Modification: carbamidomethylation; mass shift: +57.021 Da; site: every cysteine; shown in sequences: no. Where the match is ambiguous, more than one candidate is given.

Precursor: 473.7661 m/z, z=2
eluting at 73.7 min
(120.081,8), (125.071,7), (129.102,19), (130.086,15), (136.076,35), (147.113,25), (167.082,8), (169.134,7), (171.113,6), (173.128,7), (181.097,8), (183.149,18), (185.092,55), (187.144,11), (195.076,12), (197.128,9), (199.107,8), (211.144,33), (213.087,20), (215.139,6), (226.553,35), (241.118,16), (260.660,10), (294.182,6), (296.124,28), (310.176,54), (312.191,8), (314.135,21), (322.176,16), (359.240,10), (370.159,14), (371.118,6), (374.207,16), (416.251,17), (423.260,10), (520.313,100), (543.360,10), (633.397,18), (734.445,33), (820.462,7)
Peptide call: DPTLPLYK (confidence 99%)
Mods: none
Calculated monoisotopic mass: 945.5171 Da
Error: +0.5 ppm
Share of listed intensity explained: 80%
Bonds covered: 7 of 7
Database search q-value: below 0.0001
Precursor neutral mass: 945.518 Da
Annotation: 129.10 = y1-18 | 130.09 = y1-17 | 136.08 = imm. Y | 147.11 = y1 | 171.11 = int. PT-28 | 181.10 = int. PT-18 | 183.15 = int. LP-28 | 185.09 = a2 | 187.14 = int. TL-28 | 195.08 = b2-18 | 197.13 = int. TL-18 | 199.11 = int. PT | 211.14 = int. LP | 213.09 = b2 | 215.14 = int. TL | 260.66 = y4^2 | 294.18 = int. PTL-18 | 296.12 = b3-18 | 310.18 = y2 | 312.19 = int. PTL | 314.14 = b3 | 374.21 = int. PLY | 416.25 = y7^2 | 423.26 = y3 | 520.31 = y4 | 633.40 = y5 | 734.45 = y6

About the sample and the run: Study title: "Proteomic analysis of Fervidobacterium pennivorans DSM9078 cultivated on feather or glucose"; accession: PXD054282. The sample was sourced from Fervidobacterium pennivorans DSM 9078. Experimental condition: strain: DSM 9078; genome: CP003260. Proteins were subjected to digestion with trypsin. Instrument for these spectra: Orbitrap Exploris 480.